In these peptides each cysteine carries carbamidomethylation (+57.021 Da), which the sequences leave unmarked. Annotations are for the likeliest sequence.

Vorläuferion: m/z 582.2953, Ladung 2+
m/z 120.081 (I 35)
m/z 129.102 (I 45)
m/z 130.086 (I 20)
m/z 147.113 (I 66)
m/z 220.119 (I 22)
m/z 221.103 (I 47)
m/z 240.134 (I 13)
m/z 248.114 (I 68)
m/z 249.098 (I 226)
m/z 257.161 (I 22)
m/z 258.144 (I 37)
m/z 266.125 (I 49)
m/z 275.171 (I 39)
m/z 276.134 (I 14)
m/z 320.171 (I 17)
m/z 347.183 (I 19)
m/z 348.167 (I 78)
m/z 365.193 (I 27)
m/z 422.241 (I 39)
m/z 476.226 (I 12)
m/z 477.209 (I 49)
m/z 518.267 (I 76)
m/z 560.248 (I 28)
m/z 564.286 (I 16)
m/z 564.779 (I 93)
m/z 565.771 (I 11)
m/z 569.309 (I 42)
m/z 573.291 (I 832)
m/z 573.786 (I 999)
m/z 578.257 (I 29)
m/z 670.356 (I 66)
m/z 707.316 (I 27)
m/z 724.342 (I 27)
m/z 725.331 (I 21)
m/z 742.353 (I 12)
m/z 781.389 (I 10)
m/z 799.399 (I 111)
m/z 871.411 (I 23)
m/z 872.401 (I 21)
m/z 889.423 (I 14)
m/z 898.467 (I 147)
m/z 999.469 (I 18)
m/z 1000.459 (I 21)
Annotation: y1 (147.113) | y2 (275.171) | y3 (422.241) | y4 (569.309) | y5 (670.356) | y6 (799.399) | y7 (898.467) | y8²⁺ (518.267) | b2 (266.125) | b3 (365.193) | b6 (742.353) | b7 (889.423) | y1-H2O (129.102) | y1-NH3 (130.086) | y2-H2O (257.161) | y2-NH3 (258.144) | y6-H2O (781.389) | b2-H2O (248.114) | b2-NH3 (249.098) | b3-H2O (347.183) | b3-NH3 (348.167) | b4-H2O (476.226) | b4-NH3 (477.209) | b5-NH3 (578.257) | b6-H2O (724.342) | b6-NH3 (725.331) | b7-H2O (871.411) | b7-NH3 (872.401) | b8-H2O (999.469) | b8-NH3 (1000.459) | precursor-H2O²⁺ (573.291) | precursor-NH3²⁺ (573.786) | internal FQ (276.134) | F immonium (120.081)
Interpretation: QHVETFFQK
Match probability: 0.99
Could also be: n/a
Error: -0.9 ppm | Bonds covered: 8 of 8 | Observed mass: 1162.576 Da

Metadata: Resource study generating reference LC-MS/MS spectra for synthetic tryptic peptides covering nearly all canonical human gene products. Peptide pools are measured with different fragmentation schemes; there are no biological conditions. Fragmentation technique: HCD. Source: synthetic peptides.